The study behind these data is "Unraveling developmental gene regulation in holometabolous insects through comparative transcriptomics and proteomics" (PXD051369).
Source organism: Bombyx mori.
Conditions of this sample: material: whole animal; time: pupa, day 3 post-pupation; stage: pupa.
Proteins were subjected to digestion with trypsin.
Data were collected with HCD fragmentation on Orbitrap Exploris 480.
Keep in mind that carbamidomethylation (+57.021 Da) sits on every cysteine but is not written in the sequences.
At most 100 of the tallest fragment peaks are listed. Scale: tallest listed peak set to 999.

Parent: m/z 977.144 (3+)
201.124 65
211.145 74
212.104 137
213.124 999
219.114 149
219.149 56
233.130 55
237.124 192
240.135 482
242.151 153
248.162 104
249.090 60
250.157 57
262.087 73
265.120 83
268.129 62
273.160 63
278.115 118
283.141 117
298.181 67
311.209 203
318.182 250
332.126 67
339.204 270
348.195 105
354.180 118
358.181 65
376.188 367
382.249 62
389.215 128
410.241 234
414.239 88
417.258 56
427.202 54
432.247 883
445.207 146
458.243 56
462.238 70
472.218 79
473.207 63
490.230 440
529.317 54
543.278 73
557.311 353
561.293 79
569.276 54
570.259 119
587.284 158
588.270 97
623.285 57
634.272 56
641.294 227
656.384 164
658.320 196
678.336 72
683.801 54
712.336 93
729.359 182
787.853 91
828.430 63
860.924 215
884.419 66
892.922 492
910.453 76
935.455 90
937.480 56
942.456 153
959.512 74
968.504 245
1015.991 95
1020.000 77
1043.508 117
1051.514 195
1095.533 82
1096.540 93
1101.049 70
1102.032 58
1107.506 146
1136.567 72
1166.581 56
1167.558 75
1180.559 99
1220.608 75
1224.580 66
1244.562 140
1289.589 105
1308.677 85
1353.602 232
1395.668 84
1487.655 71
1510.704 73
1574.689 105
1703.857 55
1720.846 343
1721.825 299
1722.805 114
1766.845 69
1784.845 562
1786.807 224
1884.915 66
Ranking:
1. [Acetyl]-IGYNPAAVAFVPISGWHGDNM[Oxidation]LEPSTK (0.80)
Measured neutral mass: 2928.410 Da
Assigned peaks: 248.16 = y2, 432.25 = y4, 561.29 = y5, 935.46 = y8, 1107.51 = y10, 1244.56 = y11, 1487.66 = y13, 1574.69 = y14, 787.85 = y14 2+, 1784.85 = y16, 892.92 = y16 2+, 942.46 = y17 2+, 1015.99 = y18 2+, 1051.51 = y19 2+, 1101.05 = y20 2+, 1136.57 = y21 2+, 1220.61 = y23 2+, 213.12 = b2, 376.19 = b3, 490.23 = b4, 587.28 = b5, 658.32 = b6, 729.36 = b7, 828.43 = b8, 414.24 = y4-H2O, 543.28 = y5-H2O, 1043.51 = y10-CH4SO, 1180.56 = y11-CH4SO, 1510.70 = y14-CH4SO, 1720.85 = y16-CH4SO, 860.92 = y16-CH4SO 2+, 910.45 = y17-CH4SO 2+, 358.18 = b3-H2O, 472.22 = b4-H2O, 473.21 = b4-NH3, 569.28 = b5-H2O, 570.26 = b5-NH3, 641.29 = b6-NH3, 712.34 = b7-NH3, 348.20 = a3, 462.24 = a4, 201.12 = internal-IS, 211.15 = internal-PI, 212.10 = internal-NP, 219.11 = internal-AF, 240.14 = internal-PAA, 242.15 = internal-AAV, 262.09 = internal-NM[Oxidation], 278.12 = internal-YN, 283.14 = internal-NPA, 318.18 = internal-VAF, 339.20 = internal-PAAV, 354.18 = internal-NPAA, 410.24 = internal-PAAVA, 557.31 = internal-PAAVAF, 678.34 = internal-PISGWH